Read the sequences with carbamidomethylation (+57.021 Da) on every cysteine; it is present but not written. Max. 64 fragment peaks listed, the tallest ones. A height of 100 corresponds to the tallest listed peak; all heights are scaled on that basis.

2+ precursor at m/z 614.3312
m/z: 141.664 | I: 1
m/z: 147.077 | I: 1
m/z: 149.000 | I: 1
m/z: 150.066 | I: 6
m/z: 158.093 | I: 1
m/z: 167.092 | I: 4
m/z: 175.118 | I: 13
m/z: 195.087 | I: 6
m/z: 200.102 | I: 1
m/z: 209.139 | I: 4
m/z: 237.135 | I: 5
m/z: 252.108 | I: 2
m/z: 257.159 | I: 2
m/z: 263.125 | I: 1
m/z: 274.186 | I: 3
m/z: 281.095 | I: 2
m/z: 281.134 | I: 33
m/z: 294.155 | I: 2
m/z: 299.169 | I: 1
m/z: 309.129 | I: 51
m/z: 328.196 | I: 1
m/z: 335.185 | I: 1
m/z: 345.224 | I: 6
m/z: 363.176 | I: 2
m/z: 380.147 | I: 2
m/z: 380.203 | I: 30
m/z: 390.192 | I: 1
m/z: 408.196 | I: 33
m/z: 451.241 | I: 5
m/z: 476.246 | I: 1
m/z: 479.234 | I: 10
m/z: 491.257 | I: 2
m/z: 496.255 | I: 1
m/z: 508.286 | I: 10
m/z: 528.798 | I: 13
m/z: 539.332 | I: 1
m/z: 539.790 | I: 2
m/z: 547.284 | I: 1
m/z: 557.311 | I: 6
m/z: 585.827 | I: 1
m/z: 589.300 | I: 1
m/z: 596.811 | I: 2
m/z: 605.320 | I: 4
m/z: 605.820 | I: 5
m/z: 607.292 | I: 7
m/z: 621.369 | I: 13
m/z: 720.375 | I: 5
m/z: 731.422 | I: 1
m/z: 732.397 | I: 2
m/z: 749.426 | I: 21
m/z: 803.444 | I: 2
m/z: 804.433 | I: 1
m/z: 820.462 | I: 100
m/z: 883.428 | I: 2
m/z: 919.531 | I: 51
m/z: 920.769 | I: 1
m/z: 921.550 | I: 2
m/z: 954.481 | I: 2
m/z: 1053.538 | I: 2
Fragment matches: 175.118 -> y1, 274.186 -> y2, 345.224 -> y3, 508.286 -> y4, 621.369 -> y5, 749.426 -> y6, 820.462 -> y7, 919.531 -> y8, 528.798 -> y9++, 557.311 -> y10++, 309.129 -> b4, 408.196 -> b5, 479.234 -> b6, 607.292 -> b7, 720.375 -> b8, 954.481 -> b10, 1053.538 -> b11, 158.093 -> y1-NH3, 257.159 -> y2-NH3, 328.196 -> y3-NH3, 491.257 -> y4-NH3, 732.397 -> y6-NH3, 803.444 -> y7-NH3, 281.134 -> a4, 380.203 -> a5, 451.241 -> a6, 605.320 -> p-H2O++, 605.820 -> p-NH3++, 167.092 -> int(GH-CO), 195.087 -> int(GH), 200.102 -> int(AQ), 209.139 -> int(HV-CO), 237.135 -> int(HV), 252.108 -> int(GGH), 294.155 -> int(GHV), 299.169 -> int(VAQ), 476.246 -> int(AQIY)
Possible peptides:
- GGGHVAQIYAVR (prob. 0.99)
Precursor error: -3.4 ppm
Share of listed intensity explained: 93%
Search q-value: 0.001
From protein: Small ribosomal subunit protein uS9 (rps-16, Q22054)
Residues: 72-83
Precursor neutral mass: 1226.648 Da
Specificity: one end was not made by the enzyme
Stretches of unproven order: none

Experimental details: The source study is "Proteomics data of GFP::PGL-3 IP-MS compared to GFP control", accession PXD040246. Sample: Caenorhabditis elegans. The sample: material: embryos; treatment: heat stress (26 °C); extract: GFP-Trap immunoprecipitation. The protease used was trypsin. The instrument was Orbitrap Exploris 480, and the fragmentation method was HCD.